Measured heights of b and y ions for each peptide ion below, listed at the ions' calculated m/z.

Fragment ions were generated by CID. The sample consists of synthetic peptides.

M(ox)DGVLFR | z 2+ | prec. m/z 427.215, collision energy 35
175.119 12 y1+
263.070 28 b2+
296.184 1 y5++
320.091 11 b3+
322.187 50 y2+
353.698 1 y6++
419.159 39 b4+
435.271 100 y3+
532.244 10 b5+
534.340 17 y4+
591.361 61 y5+
679.312 5 b6+
706.388 18 y6+

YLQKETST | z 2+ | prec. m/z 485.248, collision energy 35
207.098 6 y2+
277.155 42 b2+
308.145 2 y3+
347.174 4 y6++
403.716 3 y7++
405.213 18 b3+
425.719 10 b7++
437.188 20 y4+
533.308 4 b4+
565.283 29 y5+
662.351 5 b5+
693.341 100 y6+
763.398 15 b6+
806.425 5 y7+
850.430 20 b7+

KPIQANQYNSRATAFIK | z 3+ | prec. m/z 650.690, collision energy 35
226.155 4 b2+
260.197 3 y2+
339.239 5 b3+
390.722 3 b7++
403.748 1 y7++
407.265 4 y3+
447.264 2 y8++
467.298 1 b4+
472.253 3 b8++
478.302 1 y4+
504.285 5 y9++
529.275 6 b9++
538.335 8 b5+
572.791 7 b10++
579.350 5 y5+
585.817 7 y10++
686.360 1 b12++
706.868 7 y12++
736.884 7 b13++
742.386 19 y13++
772.402 19 b14++
780.436 7 b7+
806.488 51 y7+
845.937 66 b15++
862.958 21 y15++
893.520 17 y8+
902.479 67 b16++
911.484 100 y16++
943.500 2 b8+
1007.563 2 y9+
1057.542 3 b9+
1170.627 1 y10+

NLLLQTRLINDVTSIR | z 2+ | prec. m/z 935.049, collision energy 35
288.203 1 y2+
341.218 6 b3+
375.235 2 y3+
454.302 2 b4+
459.256 1 y8++
476.283 4 y4+
575.351 64 y5+
593.849 2 y10++
644.373 2 y11++
647.878 6 b11++
683.409 6 b6+
690.378 10 y6+
697.412 2 b12++
708.402 5 y12++
747.936 4 b13++
764.944 4 y13++
791.452 4 b14++
804.421 14 y7+
821.486 6 y14++
839.510 10 b7+
847.994 2 b15++
878.028 4 y15++
917.505 54 y8+
952.594 4 b8+
1030.589 11 y9+
1065.678 8 b9+
1179.721 11 b10+
1186.690 5 y10+
1287.738 1 y11+
1294.748 100 b11+
1393.816 8 b12+
1494.864 6 b13+
1581.896 5 b14+
1694.980 16 b15+

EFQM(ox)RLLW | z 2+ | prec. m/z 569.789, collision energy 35
205.097 79 y1+
277.118 3 b2+
318.181 41 y2+
354.660 2 b5++
367.705 2 y5++
405.177 5 b3+
411.202 6 b6++
431.265 1 y3+
431.734 23 y6++
467.744 44 b7++
505.268 8 y7++
552.212 44 b4+
587.366 17 y4+
708.313 4 b5+
734.402 9 y5+
821.397 26 b6+
862.460 9 y6+
934.482 100 b7+

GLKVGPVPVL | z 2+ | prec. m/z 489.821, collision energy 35
171.113 3 b2+
231.170 2 y2+
299.208 6 b3+
328.223 79 y3+
374.739 15 b8++
398.276 12 b4+
404.768 7 y8++
424.274 38 b9++
455.298 10 b5+
461.310 2 y9++
524.344 9 y5+
581.366 12 y6+
651.419 100 b7+
680.434 26 y7+
748.472 2 b8+
808.529 22 y8+
847.540 20 b9+

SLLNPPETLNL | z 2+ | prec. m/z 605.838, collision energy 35
201.123 8 b2+
246.145 8 y2+
314.207 8 b3+
359.229 11 y3+
428.250 65 b4+
460.277 17 y4+
525.303 30 b5+
589.319 15 y5+
686.372 4 y6+
751.398 25 b7+
783.425 100 y7+
852.446 16 b8+
897.468 11 y8+
965.530 26 b9+
1079.573 13 b10+

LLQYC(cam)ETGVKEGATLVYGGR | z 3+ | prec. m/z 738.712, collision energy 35
227.175 6 b2+
232.140 1 y2+
276.150 2 y5++
289.162 8 y3+
332.692 1 y6++
355.234 11 b3+
383.216 2 y7++
447.246 3 y9++
452.225 40 y4+
511.767 1 y10++
518.297 5 b4+
551.294 56 y5+
575.814 30 y11++
625.349 7 y12++
653.859 12 y13++
661.326 14 b11++
664.378 30 y6+
678.328 4 b5+
689.837 8 b12++
704.383 14 y14++
725.356 8 b13++
765.425 20 y7+
768.904 12 y15++
775.880 8 b14++
807.371 4 b6+
832.422 22 b15++
836.462 5 y8+
848.920 22 y16++
881.956 31 b16++
893.484 14 y9+
908.418 6 b7+
930.451 92 y17++
963.487 12 b17++
965.440 3 b8+
991.998 7 b18++
994.481 100 y18++
1020.509 3 b19++
1022.527 7 y10+
1051.023 2 y19++
1064.508 19 b9+
1321.646 4 b11+
1449.704 2 b13+

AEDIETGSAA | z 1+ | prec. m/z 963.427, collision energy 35
406.193 6 y5+
429.198 2 b4+
535.236 5 y6+
558.241 6 b5+
648.320 2 y7+
659.288 11 b6+
716.310 12 b7+
763.347 3 y8+
803.342 38 b8+
874.379 100 b9+

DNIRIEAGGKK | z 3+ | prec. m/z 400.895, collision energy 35
147.113 2 y1+
195.129 7 y4++
230.077 21 b2+
230.648 33 y5++
250.135 3 b4++
295.169 2 y6++
306.677 1 b5++
332.229 6 y3+
343.161 4 b3+
351.711 5 y7++
371.198 17 b6++
389.251 100 y4+
406.717 2 b7++
429.761 34 y8++
435.227 1 b8++
460.288 35 y5+
486.303 65 y9++
499.262 7 b4+
527.786 2 b10++
543.325 5 y10++
589.330 6 y6+
612.346 5 b5+
702.414 2 y7+
741.389 9 b6+

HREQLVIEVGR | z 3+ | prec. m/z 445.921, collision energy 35
147.587 3 b2++
175.119 4 y1+
232.140 7 y2+
276.138 14 b4++
287.171 11 y5++
294.167 3 b2+
331.209 31 y3+
332.680 73 b5++
336.706 3 y6++
382.214 100 b6++
393.248 2 y7++
423.210 7 b3+
438.756 33 b7++
460.251 50 y4+
503.277 29 b8++
521.798 1 y9++
551.268 6 b4+
552.812 6 b9++
573.336 99 y5+
581.322 3 b10++
599.849 8 y10++
664.353 23 b5+
672.404 18 y6+
763.421 21 b6+
785.488 2 y7+
876.505 2 b7+